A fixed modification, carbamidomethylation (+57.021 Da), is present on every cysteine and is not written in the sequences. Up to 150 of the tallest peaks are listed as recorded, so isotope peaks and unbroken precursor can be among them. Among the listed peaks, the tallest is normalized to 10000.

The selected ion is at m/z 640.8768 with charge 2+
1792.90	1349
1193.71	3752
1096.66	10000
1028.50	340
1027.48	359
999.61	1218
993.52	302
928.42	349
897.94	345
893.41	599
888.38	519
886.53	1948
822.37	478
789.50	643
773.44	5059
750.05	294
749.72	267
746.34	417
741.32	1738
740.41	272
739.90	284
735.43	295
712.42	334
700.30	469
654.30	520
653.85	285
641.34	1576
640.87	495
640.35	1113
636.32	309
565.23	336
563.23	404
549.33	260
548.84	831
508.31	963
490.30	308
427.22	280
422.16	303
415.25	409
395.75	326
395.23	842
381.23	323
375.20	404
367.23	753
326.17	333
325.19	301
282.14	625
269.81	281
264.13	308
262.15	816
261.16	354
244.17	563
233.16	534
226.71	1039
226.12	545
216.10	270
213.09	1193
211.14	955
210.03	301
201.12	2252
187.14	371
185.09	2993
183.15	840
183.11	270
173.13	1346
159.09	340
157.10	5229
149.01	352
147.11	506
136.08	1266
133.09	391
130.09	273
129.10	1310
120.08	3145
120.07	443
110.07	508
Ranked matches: {"SPPILPTLDSLK": "99%"}
Precursor error: +0.2 ppm
Share of listed intensity explained: 58%
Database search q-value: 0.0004
Protein: Poly(A) RNA polymerase, mitochondrial (MTPAP, Q9NVV4)
Species: Homo sapiens
Observed mass: 1279.739 Da
Stretches of unproven order: P6-L11
Annotated peaks: [(1096.66, "y10"), (157.10, "a2"), (773.44, "y7"), (1193.71, "y11"), (185.09, "b2"), (201.12, "int(SL)"), (886.53, "y8"), (173.13, "int(SL-CO)"), (129.10, "y1-H2O"), (999.61, "y9"), (508.31, "b5"), (211.14, "int(PI)"), (395.23, "b4"), (183.15, "int(PI-CO)"), (548.84, "y10 2+"), (282.14, "b3"), (147.11, "y1"), (640.87, "parent 2+"), (490.30, "b5-H2O"), (264.13, "b3-H2O"), (427.22, "int(PTLD)"), (130.09, "y1-NH3"), (183.11, "int(SL-H2O)")]

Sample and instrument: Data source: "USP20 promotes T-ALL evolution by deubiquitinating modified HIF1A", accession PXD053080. Source organism: Homo sapiens. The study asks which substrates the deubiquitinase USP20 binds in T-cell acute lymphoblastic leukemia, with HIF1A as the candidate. Conditions of this sample: material: cell lysate immunoprecipitate; genotype: USP20-Flag overexpression; treatment: anti-Flag (USP20-Flag) pull-down. Protease used: trypsin. Run on Orbitrap Exploris 480. Multiply charged fragments may be listed at their singly charged m/z, since the data were charge-deconvoluted.